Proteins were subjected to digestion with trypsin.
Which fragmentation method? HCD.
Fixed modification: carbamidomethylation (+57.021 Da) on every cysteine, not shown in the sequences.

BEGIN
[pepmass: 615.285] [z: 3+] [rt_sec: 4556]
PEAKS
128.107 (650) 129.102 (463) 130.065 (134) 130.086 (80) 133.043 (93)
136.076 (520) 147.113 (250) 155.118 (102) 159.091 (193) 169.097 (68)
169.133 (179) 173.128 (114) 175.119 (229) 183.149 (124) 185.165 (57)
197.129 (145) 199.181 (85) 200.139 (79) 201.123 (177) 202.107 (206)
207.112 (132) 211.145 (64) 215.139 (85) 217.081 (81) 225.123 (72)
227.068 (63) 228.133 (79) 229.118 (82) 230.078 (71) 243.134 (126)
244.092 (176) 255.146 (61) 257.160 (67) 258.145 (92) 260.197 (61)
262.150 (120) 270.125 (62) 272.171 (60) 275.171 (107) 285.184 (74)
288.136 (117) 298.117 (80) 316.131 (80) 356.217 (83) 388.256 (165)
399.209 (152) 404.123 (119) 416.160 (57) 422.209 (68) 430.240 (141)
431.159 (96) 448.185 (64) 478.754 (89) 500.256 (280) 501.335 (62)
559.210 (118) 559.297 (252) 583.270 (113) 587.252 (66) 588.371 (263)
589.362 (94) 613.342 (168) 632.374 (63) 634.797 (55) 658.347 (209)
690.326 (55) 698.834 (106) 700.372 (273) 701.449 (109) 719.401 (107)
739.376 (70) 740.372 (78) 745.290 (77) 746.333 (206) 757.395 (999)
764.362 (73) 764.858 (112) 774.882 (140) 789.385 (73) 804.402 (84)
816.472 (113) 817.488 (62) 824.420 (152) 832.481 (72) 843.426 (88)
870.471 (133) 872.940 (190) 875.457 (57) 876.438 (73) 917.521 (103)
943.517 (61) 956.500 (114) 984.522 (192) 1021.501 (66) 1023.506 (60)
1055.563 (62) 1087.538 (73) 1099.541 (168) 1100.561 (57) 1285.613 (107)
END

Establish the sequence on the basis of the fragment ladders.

A neutral mass of 1842.833 Da follows from the precursor at m/z 615.285 with charge 3+.

y ladder as read from the C-terminus, with water plus a proton (19.018) as the base:
y1 175.119: +156.101 = R
y2 262.150: +87.031 = S
y3 399.209: +137.059 = H
y4 500.256: +101.047 = T
y5 613.342: +113.086 = L/I
y6 700.372: +87.030 = S
y7 757.395: +57.023 = G
y8 870.471: +113.076 = L/I
y9 984.522: +114.051 = N
y10 1099.541: +115.019 = D
y11 1285.613: +186.072 = W
Last y ion to whole peptide (MH+): 558.23 = unidentified residues

We read the b series from the N-terminus, starting from a proton (1.007):
b2 316.131: +315.124 = a gap, perhaps E + W
b3 431.159: +115.028 = D
b4 559.210: +128.051 = Q
b5 745.290: +186.080 = W

So far the sequence reads <315.124>DQWDNLGSLTHSR, with masses in place of the unread parts. L = Leu or Ile.

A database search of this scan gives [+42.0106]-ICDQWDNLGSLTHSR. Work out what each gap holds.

[+42.0106]-IC[+57.0215] weighs 315.125, for the gap of 315.124.
The peptide's calculated mass is 1842.832 Da.

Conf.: strong
Peak labels: a1 (128.107) | immonium C(cam) (133.043) | immonium W (159.091) | y1 (175.119) | LGS internal (258.145) | y2 (262.150) | a2 (288.136) | b2-H2O (298.117) | b2 (316.131) | y3 (399.209) | CDQ internal (404.123) | b3 (431.159) | y4 (500.256) | b4 (559.210) | y5 (613.342) | y11-NH3^2+ (634.797) | y12-NH3^2+ (698.834) | y6 (700.372) | y7-H2O (739.376) | y7-NH3 (740.372) | b5 (745.290) | y7 (757.395) | y13^2+ (764.858) | y8 (870.471) | y9 (984.522) | y10 (1099.541) | y11 (1285.613)